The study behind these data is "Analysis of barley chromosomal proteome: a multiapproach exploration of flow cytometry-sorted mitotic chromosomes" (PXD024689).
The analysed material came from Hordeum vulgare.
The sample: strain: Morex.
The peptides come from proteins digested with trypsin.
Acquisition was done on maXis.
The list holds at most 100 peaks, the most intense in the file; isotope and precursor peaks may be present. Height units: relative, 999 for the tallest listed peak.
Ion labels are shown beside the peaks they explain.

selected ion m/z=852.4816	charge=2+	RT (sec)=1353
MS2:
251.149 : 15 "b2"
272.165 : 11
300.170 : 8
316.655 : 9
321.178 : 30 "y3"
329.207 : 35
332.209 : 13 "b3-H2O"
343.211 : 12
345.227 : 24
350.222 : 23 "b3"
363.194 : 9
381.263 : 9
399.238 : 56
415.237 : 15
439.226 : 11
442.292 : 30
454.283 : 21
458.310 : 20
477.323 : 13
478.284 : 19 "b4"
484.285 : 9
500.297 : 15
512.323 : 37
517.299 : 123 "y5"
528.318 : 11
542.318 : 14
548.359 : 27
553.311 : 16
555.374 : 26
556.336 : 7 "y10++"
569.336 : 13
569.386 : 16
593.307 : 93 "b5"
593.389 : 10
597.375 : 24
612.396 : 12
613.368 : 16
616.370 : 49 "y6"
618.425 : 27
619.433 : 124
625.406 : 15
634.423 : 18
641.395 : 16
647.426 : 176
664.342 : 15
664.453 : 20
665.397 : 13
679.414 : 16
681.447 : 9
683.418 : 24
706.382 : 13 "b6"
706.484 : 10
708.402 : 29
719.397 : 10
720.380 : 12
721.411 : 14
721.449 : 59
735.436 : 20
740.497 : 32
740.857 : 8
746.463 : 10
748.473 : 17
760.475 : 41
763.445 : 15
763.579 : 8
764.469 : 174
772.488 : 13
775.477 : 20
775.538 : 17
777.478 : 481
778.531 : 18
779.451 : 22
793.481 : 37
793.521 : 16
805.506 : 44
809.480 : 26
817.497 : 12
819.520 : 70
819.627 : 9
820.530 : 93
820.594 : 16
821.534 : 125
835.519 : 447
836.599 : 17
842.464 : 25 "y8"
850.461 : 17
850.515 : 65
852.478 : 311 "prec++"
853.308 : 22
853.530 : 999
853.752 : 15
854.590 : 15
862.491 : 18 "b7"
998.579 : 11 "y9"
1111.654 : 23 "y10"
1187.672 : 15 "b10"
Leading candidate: HIVQDLRPEVPVSSK, probability 90%
PTMs: none; Chemical formula: C75H126N22O23; Mass error: +7.1 ppm; Intensity explained: 16%; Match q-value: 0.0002; Neutral mass: 1702.949 Da